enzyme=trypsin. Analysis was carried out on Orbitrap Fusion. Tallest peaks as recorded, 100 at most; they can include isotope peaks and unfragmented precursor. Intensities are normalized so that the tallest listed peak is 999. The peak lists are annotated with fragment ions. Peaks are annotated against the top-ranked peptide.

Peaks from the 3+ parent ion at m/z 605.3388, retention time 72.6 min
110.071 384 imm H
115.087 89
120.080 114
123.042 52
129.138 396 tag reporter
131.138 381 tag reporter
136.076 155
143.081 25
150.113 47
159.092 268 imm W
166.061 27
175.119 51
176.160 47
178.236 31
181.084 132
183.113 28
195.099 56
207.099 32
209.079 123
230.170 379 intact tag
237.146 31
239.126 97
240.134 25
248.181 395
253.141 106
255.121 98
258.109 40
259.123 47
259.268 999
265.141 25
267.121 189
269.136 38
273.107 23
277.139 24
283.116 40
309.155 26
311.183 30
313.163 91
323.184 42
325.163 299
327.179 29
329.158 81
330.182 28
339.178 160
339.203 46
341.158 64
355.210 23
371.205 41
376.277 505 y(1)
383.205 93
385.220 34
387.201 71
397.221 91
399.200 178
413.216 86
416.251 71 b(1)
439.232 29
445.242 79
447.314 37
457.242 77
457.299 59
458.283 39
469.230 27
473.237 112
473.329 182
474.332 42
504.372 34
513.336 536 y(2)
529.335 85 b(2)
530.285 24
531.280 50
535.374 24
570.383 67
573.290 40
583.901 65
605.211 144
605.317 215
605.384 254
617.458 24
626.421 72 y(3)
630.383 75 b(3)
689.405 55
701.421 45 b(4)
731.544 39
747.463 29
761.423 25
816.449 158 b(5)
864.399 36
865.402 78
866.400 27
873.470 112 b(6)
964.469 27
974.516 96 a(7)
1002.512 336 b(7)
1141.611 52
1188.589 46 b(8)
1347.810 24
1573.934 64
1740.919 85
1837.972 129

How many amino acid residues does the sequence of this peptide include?
11 residues.

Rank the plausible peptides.
[+229.1629]-WLTADGEWIHK[+229.1629] (confidence 99%)

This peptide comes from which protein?
Carboxy-terminal processing protease CtpA (ctpA, O34666), residues 344 to 354.

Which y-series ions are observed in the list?
y1, y2 and y3.